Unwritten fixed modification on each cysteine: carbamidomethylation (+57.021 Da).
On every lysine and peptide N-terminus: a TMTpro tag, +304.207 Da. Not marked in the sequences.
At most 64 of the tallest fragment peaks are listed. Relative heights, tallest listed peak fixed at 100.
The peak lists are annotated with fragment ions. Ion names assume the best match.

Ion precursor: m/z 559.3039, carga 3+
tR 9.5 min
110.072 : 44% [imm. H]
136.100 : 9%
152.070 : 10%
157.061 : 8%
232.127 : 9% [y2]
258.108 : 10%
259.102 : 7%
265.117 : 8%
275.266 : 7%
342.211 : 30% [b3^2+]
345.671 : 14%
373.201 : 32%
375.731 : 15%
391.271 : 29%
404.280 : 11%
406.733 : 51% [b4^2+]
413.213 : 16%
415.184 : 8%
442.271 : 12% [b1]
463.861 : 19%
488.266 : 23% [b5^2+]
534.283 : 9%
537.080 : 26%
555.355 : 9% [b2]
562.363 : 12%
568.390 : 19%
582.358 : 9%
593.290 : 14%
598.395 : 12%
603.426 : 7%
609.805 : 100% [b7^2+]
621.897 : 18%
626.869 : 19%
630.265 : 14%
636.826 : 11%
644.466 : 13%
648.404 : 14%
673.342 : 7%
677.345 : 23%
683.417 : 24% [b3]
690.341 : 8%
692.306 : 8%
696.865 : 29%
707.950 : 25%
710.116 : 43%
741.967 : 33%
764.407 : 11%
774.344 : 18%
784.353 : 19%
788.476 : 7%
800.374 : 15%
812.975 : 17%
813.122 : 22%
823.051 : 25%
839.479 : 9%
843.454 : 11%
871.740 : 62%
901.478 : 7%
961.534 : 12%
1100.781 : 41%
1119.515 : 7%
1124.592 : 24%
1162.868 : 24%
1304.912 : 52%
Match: HLQEYQDLLNV
How sure: 0.99
Alternatives: none
Mods: only the fixed ones | Calculated monoisotopic mass: 1674.8902 Da | Intensity explained: 24% | Backbone bonds with an ion: 7 of 10 | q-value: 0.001 | Taxon: Homo sapiens | Neutral mass: 1674.890 Da | Peptide ends: one end was not made by the enzyme | Residues the ladder does not order: Q6-D7, N10-V11

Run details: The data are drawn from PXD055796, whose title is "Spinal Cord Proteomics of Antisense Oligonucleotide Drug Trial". Sample source (organism): Homo sapiens. Proteolytic enzyme: trypsin. Fragmentation by HCD; spectra measured on Orbitrap Astral.